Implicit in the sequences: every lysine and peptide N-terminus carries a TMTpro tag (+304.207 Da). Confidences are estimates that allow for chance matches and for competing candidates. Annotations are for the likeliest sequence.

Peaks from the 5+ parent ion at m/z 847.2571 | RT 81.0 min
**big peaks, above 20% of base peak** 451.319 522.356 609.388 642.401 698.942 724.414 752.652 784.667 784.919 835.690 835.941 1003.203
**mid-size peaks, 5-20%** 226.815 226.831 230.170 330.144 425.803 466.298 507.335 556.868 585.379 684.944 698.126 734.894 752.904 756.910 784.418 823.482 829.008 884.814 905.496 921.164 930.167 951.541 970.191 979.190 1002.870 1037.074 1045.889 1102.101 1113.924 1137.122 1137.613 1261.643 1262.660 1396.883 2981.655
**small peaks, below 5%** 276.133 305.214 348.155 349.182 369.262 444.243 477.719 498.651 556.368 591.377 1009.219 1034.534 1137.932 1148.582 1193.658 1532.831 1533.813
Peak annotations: 451.319 [y(1) +K]; 522.356 [y(2) +A]; 609.388 [y(3) +S]; 724.414 [y(4) +D]; 823.482 [y(5) +V]; 951.541 [y(7) +GA]; 369.262 [b(1)^2+ +K]; 425.803 [b(2)^2+ +L]; 507.335 [b(3)^2+ +Y]; 556.868 [b(4)^2+ +V]; 585.379 [b(5)^2+ +G]; 642.401 [b(6)^2+ +N]; 1396.883 [b(7) +L]; 698.942 [b(7)^2+]; 829.008 [b(9)^2+ +PY]; 1037.074 [b(13)^2+]; 1137.122 [b(15)^2+ +EA]; 1193.658 [b(16)^2+ +L]; 930.167 [b(19)^3+ +HQH]; 979.190 [b(20)^3+ +F]; 1002.870 [b(21)^3+ +A]; 591.377 [y(3)-18]; 276.133 [QF internal]; 330.144 [PYS-18 internal]; 348.155 [PYS internal]; 305.214 [cleaved tag]; 1003.203 [b(21)^3+ isotope]
Top candidate: KLYVGNLPYSVDDEALHQHFAQFGAVDSAK, probability 99%
Modifications: only the fixed ones | Formula: C175[13C]21H298N42[15N]6O55 | Calculated mass: 4231.2524 Da | Mass error: -0.8 ppm | Share of listed intensity explained: 60% | Backbone bonds with an ion: 20 of 29 | Observed mass: 4231.249 Da | Residues whose order the peaks leave open: P8-Y9, S10-D13, E14-A15, H17-H19, Q22-F23, G24-A25

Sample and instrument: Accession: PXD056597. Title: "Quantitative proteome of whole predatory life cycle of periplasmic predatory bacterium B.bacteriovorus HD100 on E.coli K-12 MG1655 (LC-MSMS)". Species: Bdellovibrio bacteriovorus HD100. Sample conditions: strain: HD100 and K-12 MG1655; material: cell pellet; genotype: wild type; medium: Ca/HEPES buffer. Proteins were subjected to digestion with trypsin. The instrument used was Orbitrap Fusion Lumos.